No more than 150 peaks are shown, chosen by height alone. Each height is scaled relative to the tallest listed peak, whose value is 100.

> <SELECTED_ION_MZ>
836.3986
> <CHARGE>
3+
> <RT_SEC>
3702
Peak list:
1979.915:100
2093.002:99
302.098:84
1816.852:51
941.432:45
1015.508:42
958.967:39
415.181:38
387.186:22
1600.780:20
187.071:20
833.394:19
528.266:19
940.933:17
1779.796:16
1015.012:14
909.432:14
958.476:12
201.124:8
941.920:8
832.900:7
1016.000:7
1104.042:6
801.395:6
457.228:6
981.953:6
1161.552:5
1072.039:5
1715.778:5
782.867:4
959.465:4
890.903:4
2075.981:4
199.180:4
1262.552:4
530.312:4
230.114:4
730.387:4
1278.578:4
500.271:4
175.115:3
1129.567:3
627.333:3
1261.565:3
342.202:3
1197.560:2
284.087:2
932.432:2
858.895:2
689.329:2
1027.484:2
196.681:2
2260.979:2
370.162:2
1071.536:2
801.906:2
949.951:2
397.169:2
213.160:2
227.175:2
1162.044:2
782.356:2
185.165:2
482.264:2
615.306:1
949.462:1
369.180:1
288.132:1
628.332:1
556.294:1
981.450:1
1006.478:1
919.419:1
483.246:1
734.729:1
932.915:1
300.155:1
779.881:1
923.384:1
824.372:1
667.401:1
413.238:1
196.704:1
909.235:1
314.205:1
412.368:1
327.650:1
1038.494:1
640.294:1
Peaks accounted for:
175.12,y(1)
530.31,y(4)
730.39,y(6)
1278.58,y(11)
689.33,y(12)^2
782.36,y(13)^2
832.90,y(14)^2
1779.80,y(15)
940.93,y(16)^2
1979.92,y(17)
2093.00,y(18)
187.07,b(2)
302.10,b(3)
415.18,b(4)
528.27,b(5)
627.33,b(6)
1027.48,y(9)-NH3
1261.57,y(11)-NH3
1600.78,y(14)-CH4SO
824.37,y(14)-NH3^2
1816.85,y(16)-CH4SO
932.43,y(16)-NH3^2
981.45,y(17)-H2O^2
981.95,y(17)-NH3^2
2075.98,y(18)-NH3
1038.49,y(18)-NH3^2
284.09,b(3)-H2O
397.17,b(4)-H2O
387.19,a(4)
500.27,a(5)
185.17,LV-CO internal
199.18,IL-CO internal
201.12,VT internal
213.16,LV internal
227.18,IL internal
288.13,TW internal
300.16,ADI internal
314.21,LVT internal
342.20,DIL internal
413.24,ADIL internal
628.33,b(6) M+1
Candidate peptides:
* DADILVTDTWVSM(+15.99)GQEAEAQRR (99%)
Modified residues: oxidation on M13; Formula: C104H167N31O39S; Precursor error: -0.7 ppm; Share of listed intensity explained: 66%; Cleavages seen: 13 of 21; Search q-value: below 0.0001; Organism: Sordaria macrospora; Precursor neutral mass: 2506.174 Da; Residues the ladder does not order: D1-A2, S12-E16, A17-E18, A19-R21

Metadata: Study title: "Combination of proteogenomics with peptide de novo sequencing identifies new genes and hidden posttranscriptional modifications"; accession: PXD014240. Sampled organism(s): Sordaria macrospora. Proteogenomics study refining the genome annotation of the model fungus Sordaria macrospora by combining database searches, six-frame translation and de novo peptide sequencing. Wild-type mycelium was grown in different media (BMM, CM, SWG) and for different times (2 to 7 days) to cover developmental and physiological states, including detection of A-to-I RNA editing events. Sample details: strain: R19027 (wild type); genotype: wild type; genome: PRJNA391581; material: mycelium; time: 7 days; medium: BMM liquid medium; method: trypsin digestion, pH 8. Digestion enzyme: trypsin.